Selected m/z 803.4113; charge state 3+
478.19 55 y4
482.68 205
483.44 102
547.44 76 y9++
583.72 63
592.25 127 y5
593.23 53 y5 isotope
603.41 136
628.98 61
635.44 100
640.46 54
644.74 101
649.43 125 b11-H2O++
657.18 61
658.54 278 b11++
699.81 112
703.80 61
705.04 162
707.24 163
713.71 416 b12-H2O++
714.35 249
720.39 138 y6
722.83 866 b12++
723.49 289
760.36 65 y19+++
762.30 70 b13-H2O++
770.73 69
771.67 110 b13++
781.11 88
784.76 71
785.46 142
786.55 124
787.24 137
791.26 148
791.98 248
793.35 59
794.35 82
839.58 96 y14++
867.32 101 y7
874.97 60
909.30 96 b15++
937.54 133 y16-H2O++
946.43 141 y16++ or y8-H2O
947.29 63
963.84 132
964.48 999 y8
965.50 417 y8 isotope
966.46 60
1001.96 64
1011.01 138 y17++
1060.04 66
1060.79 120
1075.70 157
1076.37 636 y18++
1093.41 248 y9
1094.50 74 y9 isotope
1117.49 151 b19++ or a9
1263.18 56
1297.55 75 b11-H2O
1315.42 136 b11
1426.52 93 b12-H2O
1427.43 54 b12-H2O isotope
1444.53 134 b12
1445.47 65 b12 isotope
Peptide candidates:
  EKMQTLREEGIEPFQNGFVR	firm
Modifications: none | Molecular formula: C105H166N30O33S | Matched intensity: 61% | Source protein: Lysine--tRNA ligase (lysS, A0A2T5IPC8) | Residues: 19-38 | Organism: Trichococcus patagoniensis | Neutral mass: 2407.212 Da

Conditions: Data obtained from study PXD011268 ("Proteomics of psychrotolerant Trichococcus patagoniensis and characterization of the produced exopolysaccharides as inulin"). The biological source of the sample is Trichococcus patagoniensis. Recorded for this sample: strain: DSM 18806T; material: cells; treatment: growth at 0 °C; extract: French press lysate, in-gel tryptic digest; fraction: gel slice b. Digestion of the proteins employed trypsin. The measurements used LTQ Orbitrap as the mass spectrometer and CID for fragmentation. Fragment m/z values are accurate only to about 0.5.